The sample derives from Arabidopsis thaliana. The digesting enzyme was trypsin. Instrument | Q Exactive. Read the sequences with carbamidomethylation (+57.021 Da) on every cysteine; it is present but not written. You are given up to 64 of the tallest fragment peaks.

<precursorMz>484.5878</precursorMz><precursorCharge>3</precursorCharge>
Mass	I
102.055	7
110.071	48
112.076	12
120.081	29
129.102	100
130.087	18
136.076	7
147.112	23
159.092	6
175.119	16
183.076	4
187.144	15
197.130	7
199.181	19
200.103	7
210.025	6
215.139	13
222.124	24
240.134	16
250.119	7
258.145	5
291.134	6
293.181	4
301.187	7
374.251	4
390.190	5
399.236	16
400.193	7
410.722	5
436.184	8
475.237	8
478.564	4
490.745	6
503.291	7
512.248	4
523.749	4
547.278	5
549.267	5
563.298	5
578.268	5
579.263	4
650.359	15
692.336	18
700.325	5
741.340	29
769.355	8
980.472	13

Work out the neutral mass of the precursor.
The expression (m/z − 1.00728) × 3 evaluates to 1450.742 Da.

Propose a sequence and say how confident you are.
EKTLSDQFEAKR
Assignment confidence: very high, 99%

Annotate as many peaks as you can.
175.119 = y1, 374.251 = y3, 503.291 = y4, 650.359 = y5, 980.472 = y8, 490.745 = y8++, 547.278 = y9++, 258.145 = b2, 475.237 = b8++, 240.134 = b2-H2O, 102.055 = a1, 120.081 = immonium F

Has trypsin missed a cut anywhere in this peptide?
2, C-terminal to K2 and K11.

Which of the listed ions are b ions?
b2 and b8.

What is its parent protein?
Large ribosomal subunit protein eL19x (RPL19A, Q9SRX2), residues 152 to 163 (not unique: other genes encoding it, 3).

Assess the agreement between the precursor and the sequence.
Using the theoretical m/z of 484.5878, one obtains an error of 0.0 ppm.